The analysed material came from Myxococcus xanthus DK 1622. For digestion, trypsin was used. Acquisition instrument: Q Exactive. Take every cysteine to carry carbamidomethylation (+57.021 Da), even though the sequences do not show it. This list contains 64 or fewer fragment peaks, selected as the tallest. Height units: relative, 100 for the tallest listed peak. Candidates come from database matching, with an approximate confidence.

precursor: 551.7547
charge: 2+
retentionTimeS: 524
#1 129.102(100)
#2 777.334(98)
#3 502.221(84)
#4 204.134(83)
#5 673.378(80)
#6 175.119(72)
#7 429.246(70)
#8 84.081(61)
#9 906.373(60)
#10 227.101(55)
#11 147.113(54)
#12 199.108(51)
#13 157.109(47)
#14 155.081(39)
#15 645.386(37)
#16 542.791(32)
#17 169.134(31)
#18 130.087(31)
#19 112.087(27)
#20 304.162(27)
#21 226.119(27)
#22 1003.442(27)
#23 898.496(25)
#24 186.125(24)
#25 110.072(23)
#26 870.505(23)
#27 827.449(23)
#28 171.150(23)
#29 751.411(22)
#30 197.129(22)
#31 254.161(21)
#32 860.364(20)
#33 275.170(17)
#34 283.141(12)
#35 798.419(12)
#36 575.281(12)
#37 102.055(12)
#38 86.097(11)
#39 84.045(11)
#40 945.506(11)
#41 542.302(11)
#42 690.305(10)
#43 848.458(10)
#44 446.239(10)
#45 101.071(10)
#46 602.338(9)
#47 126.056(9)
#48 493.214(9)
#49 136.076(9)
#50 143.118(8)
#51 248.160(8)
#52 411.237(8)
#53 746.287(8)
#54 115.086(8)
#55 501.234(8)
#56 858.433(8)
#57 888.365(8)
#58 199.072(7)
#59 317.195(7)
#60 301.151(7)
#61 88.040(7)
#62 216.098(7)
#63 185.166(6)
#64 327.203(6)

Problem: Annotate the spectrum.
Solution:
175.119 → y1
317.195 → y3
446.239 → y4
575.281 → y5
690.305 → y6
777.334 → y7
906.373 → y8
1003.442 → y9
502.221 → y9²⁺
197.129 → b2
157.109 → y1-H2O
888.365 → y8-H2O
493.214 → y9-H2O²⁺
169.134 → a2
84.045 → immonium E-H2O
88.040 → immonium D
102.055 → immonium E
112.087 → immonium R-NH3

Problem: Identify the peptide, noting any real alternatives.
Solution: VPESDEEAAR
Match probability: 0.99
Could also be: none
Likely co-fragmented peptide: RPPPPGAPGAGK (2+), giving y1 147.113, y2 204.134, b2 254.161, y3 275.170, y5 429.246, b6 602.338, b7 673.378, y9 751.411, b9 827.449, b10 898.496